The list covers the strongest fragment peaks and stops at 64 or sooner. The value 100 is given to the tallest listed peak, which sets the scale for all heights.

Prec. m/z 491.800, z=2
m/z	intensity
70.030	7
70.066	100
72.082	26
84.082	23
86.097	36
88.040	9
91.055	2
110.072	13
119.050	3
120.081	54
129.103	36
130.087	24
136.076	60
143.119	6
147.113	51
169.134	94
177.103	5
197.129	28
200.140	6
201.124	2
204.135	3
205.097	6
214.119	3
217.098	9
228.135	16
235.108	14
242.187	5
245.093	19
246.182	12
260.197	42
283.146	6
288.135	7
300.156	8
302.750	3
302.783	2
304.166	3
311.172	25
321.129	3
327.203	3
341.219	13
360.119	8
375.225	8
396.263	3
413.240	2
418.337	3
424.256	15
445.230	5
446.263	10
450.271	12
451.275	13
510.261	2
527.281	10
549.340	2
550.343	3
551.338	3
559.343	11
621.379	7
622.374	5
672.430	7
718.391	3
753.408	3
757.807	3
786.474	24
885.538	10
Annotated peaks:
- 147.11: y1 +K
- 260.20: y2 +I
- 375.23: y3 +D
- 446.26: y4 +A
- 559.34: y5 +L
- 672.43: y6 +L
- 786.47: y7 +N
- 885.54: y8 +V
- 197.13: b2 +PV
- 311.17: b3 +N
- 424.26: b4 +L
- 129.10: y1-H2O
- 130.09: y1-NH3
- 242.19: y2-H2O
- 169.13: a2
- 396.26: a4
- 200.14: int NL-CO
- 214.12: int VN
- 228.14: int NL
- 300.16: int LAD
- 327.20: int VNL
- 341.22: int NLL
- 413.24: int LLAD
- 70.07: imm(P)
- 72.08: imm(V)
- 84.08: imm(K-NH3)
- 86.10: imm(L/I)
- 88.04: imm(D)
Likeliest peptide: PVNLLADIK (99%)

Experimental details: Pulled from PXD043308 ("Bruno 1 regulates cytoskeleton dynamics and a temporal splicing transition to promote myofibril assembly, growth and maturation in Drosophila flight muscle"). Organism of origin: Drosophila melanogaster. Recorded for this sample: material: flight muscle. Peptides were generated by digestion with trypsin. The instrument was Q Exactive HF, and the fragmentation method was HCD.